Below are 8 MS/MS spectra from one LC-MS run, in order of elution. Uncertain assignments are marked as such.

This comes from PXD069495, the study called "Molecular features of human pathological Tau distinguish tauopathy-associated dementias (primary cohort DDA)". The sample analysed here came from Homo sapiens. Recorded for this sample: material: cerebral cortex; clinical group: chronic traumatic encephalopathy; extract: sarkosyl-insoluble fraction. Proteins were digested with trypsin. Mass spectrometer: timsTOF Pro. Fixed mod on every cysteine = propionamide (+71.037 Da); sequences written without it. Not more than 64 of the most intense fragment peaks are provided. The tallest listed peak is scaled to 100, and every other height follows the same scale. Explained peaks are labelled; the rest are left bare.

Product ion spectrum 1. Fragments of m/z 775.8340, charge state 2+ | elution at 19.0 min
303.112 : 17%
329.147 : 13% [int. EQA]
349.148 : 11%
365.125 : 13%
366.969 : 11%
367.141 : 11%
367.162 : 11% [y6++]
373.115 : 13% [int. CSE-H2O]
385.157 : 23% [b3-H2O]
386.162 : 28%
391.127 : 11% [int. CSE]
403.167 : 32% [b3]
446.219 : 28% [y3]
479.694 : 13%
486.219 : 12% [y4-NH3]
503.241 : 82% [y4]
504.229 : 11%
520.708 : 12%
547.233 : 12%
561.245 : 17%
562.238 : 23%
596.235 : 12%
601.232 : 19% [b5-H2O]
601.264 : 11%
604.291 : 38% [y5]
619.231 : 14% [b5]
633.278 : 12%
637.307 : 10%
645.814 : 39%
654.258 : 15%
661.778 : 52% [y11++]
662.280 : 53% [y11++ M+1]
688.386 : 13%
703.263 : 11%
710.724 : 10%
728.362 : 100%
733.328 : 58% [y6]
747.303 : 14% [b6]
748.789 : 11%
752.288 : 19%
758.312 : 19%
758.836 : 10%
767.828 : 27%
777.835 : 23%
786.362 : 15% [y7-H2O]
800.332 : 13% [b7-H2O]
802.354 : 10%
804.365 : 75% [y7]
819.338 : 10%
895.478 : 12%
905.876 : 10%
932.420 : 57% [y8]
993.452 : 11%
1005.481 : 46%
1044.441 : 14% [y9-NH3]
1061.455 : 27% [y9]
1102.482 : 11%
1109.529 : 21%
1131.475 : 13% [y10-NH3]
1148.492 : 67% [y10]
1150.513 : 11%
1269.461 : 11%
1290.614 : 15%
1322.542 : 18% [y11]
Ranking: {"EVCSEQAETGPCR": "99%"}
Mods: only the fixed ones | Elemental formula: C60H99N19O25S2 | Share of listed intensity explained: 53% | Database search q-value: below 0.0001 | Organism: Homo sapiens | Precursor neutral mass: 1549.653 Da | Stretches of unproven order: E1-V2, P11-R13

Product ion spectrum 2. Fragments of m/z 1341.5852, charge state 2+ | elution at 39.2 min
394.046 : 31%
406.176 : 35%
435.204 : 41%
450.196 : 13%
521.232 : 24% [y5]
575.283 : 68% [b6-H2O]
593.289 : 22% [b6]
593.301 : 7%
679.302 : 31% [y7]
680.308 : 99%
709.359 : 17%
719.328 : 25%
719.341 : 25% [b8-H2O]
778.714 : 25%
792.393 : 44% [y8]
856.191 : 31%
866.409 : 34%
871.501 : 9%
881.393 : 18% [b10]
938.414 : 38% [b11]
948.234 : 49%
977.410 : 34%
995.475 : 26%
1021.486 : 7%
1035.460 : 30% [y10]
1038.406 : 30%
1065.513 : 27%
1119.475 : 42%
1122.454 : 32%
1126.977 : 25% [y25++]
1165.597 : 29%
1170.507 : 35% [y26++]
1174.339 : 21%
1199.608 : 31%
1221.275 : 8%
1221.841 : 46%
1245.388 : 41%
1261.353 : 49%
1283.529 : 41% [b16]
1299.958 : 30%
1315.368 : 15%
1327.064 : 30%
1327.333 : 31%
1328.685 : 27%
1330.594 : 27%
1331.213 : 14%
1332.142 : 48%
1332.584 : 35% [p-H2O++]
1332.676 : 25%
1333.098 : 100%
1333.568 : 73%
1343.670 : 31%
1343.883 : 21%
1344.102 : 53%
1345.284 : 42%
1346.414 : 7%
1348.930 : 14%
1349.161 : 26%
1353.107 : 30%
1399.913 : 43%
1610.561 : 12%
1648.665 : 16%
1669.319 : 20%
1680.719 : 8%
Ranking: {"IGTASYGSGSGGSSGGGSGYQDLGTSDSGR": "90%"}
Mods: none | Elemental formula: C106H164N34O48 | Share of listed intensity explained: 22% | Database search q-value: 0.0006 | Organism: Homo sapiens | Precursor neutral mass: 2681.156 Da | Stretches of unproven order: I1-A4, G7-S10, G12-G16, G17-Y20, Q21-D22, G24-T25, S26-R30

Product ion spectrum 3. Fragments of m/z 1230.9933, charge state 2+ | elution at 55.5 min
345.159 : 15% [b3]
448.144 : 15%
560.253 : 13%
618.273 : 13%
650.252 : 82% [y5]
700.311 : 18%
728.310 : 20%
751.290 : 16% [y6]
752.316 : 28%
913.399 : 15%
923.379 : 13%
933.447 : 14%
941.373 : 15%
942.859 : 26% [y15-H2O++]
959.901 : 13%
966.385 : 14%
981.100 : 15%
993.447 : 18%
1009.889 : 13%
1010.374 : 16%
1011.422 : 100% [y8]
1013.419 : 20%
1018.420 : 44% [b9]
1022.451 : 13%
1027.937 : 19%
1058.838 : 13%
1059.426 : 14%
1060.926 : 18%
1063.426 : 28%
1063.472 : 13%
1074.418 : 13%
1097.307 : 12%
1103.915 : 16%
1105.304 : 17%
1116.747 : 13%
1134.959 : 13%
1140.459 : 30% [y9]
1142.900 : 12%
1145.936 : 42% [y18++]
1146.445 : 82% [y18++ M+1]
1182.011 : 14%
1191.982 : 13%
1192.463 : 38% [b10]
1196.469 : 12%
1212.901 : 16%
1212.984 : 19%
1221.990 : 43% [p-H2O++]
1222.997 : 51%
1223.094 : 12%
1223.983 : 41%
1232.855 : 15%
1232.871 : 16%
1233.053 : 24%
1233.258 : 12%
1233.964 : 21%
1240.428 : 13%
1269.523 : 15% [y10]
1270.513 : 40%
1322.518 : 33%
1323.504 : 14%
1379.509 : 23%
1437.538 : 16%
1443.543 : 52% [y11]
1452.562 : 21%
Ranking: {"GLCVDGECVCEEPYTGEDCR": "90%"}
Mods: only the fixed ones | Elemental formula: C98H153N27O39S4 | Share of listed intensity explained: 39% | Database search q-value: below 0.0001 | Organism: Homo sapiens | Precursor neutral mass: 2459.972 Da | Stretches of unproven order: G1-L2, V4-V9, P13-Y14, G16-R20

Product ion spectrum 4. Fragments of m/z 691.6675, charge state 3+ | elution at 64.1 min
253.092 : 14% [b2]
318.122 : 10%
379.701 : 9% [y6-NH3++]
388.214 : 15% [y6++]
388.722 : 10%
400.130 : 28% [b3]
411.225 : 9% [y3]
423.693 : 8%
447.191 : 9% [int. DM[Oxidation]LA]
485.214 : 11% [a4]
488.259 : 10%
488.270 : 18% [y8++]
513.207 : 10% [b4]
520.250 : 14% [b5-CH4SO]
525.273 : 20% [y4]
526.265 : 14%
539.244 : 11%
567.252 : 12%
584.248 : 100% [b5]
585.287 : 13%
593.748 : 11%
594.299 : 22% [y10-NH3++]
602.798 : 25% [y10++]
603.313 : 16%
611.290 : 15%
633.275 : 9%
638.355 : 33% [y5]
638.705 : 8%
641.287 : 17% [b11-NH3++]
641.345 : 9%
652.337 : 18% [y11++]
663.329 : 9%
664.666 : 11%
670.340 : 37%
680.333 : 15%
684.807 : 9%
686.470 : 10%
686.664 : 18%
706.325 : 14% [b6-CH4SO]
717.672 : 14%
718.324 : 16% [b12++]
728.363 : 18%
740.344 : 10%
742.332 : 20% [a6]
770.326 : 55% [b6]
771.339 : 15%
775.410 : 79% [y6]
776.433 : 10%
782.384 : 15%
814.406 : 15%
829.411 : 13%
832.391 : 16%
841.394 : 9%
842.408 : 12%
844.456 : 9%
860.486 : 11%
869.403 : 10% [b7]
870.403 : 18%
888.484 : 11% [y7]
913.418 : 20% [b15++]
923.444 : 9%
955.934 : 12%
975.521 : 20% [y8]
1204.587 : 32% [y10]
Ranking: {"HDM[Oxidation]LAWVNDSLHLNYTK": "99%"}
Mods: oxidation on M3 | Elemental formula: C92H137N25O28S | Share of listed intensity explained: 58% | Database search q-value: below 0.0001 | Organism: Homo sapiens | Precursor neutral mass: 2071.981 Da | Stretches of unproven order: H1-D2, N8-D9, T16-K17

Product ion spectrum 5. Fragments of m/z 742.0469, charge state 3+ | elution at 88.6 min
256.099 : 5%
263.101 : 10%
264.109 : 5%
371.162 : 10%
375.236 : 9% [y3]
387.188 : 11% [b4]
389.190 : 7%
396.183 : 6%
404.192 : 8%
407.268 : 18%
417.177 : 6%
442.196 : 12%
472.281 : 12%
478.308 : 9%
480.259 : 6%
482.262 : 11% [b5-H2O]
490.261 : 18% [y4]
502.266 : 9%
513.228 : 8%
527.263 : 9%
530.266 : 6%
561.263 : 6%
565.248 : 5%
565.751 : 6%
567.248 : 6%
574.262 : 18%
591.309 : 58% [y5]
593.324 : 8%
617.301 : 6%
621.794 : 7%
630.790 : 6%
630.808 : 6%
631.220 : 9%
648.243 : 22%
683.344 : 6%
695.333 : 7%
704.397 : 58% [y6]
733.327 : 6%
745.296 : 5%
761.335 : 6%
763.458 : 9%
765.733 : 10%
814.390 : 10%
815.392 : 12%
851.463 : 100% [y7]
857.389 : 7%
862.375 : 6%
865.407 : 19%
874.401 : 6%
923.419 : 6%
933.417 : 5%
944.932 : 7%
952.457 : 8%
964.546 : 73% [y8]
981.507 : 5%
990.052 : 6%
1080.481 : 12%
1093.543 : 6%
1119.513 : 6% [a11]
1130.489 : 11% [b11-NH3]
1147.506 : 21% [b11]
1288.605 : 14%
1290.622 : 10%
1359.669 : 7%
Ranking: {"IADSIGCSTNNILFLTDVTR": "90%"}
Mods: only the fixed ones | Elemental formula: C95H158N26O33S | Share of listed intensity explained: 46% | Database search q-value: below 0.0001 | Organism: Homo sapiens | Precursor neutral mass: 2223.119 Da | Stretches of unproven order: I1-S4, I5-N11, V18-R20

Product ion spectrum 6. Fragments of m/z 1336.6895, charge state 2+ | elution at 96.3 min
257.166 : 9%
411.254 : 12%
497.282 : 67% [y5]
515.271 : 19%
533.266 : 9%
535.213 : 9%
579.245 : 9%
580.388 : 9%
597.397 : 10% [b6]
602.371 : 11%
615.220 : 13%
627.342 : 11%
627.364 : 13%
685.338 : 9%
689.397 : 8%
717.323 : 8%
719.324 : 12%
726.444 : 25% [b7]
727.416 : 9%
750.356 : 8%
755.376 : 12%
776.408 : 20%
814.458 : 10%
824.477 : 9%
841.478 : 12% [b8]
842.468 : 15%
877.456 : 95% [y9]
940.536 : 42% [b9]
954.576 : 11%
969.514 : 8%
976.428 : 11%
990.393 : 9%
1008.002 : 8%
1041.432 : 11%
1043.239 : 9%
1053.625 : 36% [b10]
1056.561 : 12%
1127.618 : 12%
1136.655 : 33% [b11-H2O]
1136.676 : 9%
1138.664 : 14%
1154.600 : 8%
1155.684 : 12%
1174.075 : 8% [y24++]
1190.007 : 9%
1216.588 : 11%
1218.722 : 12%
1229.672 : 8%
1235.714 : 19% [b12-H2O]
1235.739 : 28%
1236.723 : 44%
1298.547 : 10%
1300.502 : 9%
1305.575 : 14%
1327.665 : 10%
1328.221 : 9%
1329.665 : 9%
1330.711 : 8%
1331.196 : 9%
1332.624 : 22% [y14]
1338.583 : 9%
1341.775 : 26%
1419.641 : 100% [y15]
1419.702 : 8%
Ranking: {"VLLSLAEDVLTVSPADGDPGPEPGAPR": "90%"}
Mods: none | Elemental formula: C117H190N30O41 | Share of listed intensity explained: 43% | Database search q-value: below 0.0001 | Organism: Homo sapiens | Precursor neutral mass: 2671.364 Da | Stretches of unproven order: V1-L3, S4-A6, T11-V12, P14-D18, P19-E22, P23-R27

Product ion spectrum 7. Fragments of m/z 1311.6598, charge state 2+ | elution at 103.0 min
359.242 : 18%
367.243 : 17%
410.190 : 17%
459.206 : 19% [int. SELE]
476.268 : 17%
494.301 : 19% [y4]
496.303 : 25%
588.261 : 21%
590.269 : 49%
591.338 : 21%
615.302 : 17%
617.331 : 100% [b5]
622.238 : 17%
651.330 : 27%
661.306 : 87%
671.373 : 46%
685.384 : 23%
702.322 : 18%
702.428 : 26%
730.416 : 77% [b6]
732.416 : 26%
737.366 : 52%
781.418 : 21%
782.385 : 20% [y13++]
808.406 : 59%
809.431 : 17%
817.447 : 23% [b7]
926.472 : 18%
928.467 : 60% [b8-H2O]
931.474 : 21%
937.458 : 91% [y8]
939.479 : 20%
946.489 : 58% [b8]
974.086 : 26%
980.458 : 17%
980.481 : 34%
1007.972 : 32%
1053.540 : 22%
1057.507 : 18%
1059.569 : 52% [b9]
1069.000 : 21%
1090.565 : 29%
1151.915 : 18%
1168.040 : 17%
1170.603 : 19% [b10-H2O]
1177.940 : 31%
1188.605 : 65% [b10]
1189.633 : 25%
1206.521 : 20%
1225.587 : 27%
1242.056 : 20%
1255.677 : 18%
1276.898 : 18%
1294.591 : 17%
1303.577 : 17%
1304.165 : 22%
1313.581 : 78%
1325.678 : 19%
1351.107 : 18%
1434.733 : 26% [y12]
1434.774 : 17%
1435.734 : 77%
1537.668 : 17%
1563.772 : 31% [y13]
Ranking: {"IFEQVLSELEPLCLAEQDFISK": "90%"}
Mods: only the fixed ones | Elemental formula: C119H188N26O38S | Share of listed intensity explained: 33% | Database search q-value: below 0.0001 | Organism: Homo sapiens | Precursor neutral mass: 2621.305 Da | Stretches of unproven order: I1-V5, P11-L14, A15-D18, F19-K22

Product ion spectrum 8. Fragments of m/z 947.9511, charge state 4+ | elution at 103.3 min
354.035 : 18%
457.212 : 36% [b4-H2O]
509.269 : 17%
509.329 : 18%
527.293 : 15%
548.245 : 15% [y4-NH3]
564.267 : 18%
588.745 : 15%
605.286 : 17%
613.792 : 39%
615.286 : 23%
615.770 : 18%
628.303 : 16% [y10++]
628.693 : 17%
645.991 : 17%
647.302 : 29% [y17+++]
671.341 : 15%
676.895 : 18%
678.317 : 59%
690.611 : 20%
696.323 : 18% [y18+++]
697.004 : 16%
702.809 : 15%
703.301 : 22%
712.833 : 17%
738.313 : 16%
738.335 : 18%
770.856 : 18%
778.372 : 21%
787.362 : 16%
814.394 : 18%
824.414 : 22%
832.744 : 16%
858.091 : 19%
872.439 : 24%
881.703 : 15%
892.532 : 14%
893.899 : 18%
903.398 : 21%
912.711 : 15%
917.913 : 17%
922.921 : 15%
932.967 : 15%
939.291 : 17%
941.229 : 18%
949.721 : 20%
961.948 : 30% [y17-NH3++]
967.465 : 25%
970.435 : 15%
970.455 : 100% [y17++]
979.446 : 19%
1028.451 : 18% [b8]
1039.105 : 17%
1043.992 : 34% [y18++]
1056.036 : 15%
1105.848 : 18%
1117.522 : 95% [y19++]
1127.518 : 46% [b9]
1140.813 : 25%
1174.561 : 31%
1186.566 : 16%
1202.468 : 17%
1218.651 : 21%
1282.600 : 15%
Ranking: {"DVLM[Oxidation]QDFYVVESIFFPSEGSNLTPAHHFQDFR": "60%"}
Precursor neutral mass: 3787.775 Da